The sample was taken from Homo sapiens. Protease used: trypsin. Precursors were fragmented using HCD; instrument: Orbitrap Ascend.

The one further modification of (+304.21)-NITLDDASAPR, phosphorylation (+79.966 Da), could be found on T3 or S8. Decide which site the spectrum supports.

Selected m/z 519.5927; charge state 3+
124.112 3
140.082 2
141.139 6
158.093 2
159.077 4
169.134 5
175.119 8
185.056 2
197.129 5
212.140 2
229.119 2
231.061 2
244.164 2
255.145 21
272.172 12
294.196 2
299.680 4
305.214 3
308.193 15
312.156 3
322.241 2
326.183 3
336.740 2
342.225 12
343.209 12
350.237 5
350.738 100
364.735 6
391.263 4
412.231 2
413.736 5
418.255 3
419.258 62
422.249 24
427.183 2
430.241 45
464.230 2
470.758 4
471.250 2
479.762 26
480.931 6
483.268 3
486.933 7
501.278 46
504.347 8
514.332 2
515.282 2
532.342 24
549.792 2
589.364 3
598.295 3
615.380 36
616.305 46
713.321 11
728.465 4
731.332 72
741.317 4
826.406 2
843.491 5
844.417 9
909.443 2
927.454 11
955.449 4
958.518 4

It is on T3, making the peptide (+304.21)-NIT(+79.97)LDDASAPR. The assignment to T3 agrees with y5 at 501.278, y6 at 616.305 and y7 at 731.332, while the assignment to S8 does not.

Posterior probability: 99%
Explained peaks: 158.093 -> y1-NH3 | 159.077 -> int AS | 175.119 -> y1 | 229.119 -> int LD | 231.061 -> int DD | 255.145 -> y2-NH3 | 272.172 -> y2 | 305.214 -> cleaved tag | 326.183 -> y3-NH3 | 343.209 -> y3 | 391.263 -> a1 | 412.231 -> y4-H2O | 419.258 -> b1 | 430.241 -> y4 | 464.230 -> y9-H3PO4++ | 483.268 -> y5-H2O | 486.933 -> precursor-H3PO4+++ | 501.278 -> y5 | 504.347 -> a2 | 514.332 -> b2-H2O | 532.342 -> b2 | 598.295 -> y6-H2O | 615.380 -> b3-H3PO4 | 616.305 -> y6 | 713.321 -> y7-H2O | 728.465 -> b4-H3PO4 | 731.332 -> y7 | 826.406 -> y8-H2O | 843.491 -> b5-H3PO4 | 844.417 -> y8 | 927.454 -> y9-H3PO4 | 958.518 -> b6-H3PO4